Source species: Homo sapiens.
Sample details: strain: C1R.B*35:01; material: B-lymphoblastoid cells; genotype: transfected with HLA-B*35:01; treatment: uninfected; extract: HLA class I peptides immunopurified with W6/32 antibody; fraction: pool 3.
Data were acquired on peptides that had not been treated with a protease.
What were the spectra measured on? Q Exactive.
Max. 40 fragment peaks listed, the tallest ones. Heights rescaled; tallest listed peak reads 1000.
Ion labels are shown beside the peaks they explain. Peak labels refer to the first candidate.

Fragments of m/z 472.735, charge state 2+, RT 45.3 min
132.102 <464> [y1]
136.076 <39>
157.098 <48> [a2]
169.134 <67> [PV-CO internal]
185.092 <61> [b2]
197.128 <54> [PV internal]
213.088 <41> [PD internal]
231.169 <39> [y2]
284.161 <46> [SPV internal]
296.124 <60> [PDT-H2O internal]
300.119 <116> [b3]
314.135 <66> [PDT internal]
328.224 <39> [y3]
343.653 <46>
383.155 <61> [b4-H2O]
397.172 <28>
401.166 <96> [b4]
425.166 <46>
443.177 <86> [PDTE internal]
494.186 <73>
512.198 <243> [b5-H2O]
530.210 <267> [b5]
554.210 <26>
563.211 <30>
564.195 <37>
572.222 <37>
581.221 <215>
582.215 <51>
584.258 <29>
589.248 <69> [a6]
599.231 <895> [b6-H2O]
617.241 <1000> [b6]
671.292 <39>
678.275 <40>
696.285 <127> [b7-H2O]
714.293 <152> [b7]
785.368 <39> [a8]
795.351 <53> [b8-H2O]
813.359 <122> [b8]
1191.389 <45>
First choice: SPDTESPVL
Assignment confidence: 95%
Theoretical neutral mass: 943.4498 Da; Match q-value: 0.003; Source protein: Pericentriolar material 1 protein (PCM1, Q15154); Species: Homo sapiens; Observed mass: 943.455 Da; Order not shown by the fragments: S1-P2